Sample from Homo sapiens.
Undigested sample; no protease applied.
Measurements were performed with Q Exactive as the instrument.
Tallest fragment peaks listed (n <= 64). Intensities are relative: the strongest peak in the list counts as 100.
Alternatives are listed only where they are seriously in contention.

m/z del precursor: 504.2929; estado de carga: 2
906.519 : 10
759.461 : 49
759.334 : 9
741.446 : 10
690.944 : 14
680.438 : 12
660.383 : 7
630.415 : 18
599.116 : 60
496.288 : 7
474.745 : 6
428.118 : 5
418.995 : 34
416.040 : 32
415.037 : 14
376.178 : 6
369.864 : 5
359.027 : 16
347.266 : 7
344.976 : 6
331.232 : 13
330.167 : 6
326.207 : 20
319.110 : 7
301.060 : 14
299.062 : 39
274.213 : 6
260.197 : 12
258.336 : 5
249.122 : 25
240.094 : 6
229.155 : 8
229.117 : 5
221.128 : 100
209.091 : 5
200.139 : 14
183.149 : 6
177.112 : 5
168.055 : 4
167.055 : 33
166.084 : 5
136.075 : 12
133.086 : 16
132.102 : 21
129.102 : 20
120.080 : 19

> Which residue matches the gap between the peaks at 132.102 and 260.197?
Gap of 128.095 observed, consistent with residue mass 128.095 for lysine (K).

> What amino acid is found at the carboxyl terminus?
Leucine or isoleucine [L/I].

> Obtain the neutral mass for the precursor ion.
1006.571 Da, from (m/z − 1.00728) × 2.

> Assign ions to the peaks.
132.102: y1 +L; 260.197: y2 +K; 331.232: y3 +A; 630.415: y6 +SLV; 759.461: y7 +E; 906.519: y8 +F; 249.122: b2 +TF; 741.446: y7-H2O; 221.128: a2; 330.167: ESL internal; 120.080: F immonium

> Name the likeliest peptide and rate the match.
TFESLVAKL (confident)

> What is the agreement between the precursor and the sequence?
We calculate m/z 504.2922, so the error is +1.3 ppm.

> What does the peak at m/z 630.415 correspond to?
For m/z 630.415, the assignment is y6: the last 6 residues (SLVAKL), charge 1+.